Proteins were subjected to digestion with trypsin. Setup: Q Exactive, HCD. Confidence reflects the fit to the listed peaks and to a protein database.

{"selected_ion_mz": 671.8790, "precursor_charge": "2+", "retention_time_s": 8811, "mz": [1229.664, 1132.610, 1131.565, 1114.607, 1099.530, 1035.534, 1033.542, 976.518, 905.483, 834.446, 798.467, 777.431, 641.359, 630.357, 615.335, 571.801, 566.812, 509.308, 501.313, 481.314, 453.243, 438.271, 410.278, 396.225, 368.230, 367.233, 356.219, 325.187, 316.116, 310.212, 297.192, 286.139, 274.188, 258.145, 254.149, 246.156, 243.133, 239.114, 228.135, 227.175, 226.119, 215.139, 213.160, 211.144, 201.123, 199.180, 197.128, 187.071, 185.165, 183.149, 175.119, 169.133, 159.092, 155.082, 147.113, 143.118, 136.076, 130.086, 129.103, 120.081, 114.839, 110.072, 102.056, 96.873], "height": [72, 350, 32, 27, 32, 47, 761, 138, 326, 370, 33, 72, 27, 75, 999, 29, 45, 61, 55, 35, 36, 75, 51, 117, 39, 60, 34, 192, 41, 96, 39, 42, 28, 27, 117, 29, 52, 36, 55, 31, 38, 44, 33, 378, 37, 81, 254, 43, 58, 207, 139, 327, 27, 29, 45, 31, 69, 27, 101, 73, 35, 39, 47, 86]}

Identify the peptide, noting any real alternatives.
IPVGAAGFEQVVR, probability 99%

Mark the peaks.
102.06 is immonium E, 120.08 is immonium F, 169.13 is int. PV-CO, 175.12 is y1, 183.15 is a2, 197.13 is int. PV, 211.14 is b2, 228.14 is int. QV, 254.15 is int. PVG, 274.19 is y2, 310.21 is b3, 325.19 is int. PVGA, 367.23 is b4, 396.23 is int. PVGAA, 410.28 is a5, 438.27 is b5, 453.24 is y8++, 481.31 is a6, 501.31 is y4, 509.31 is b6, 566.81 is y11++, 615.34 is y12++, 630.36 is y5, 777.43 is y6, 834.45 is y7, 905.48 is y8, 976.52 is y9, 1033.54 is y10, 1114.61 is y11-H2O, 1132.61 is y11, 1229.66 is y12

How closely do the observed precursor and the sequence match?
Calculation gives m/z 671.8775, hence an error of +2.2 ppm.

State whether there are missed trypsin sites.
There are none.

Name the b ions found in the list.
b2, b3, b4, b5 and b6.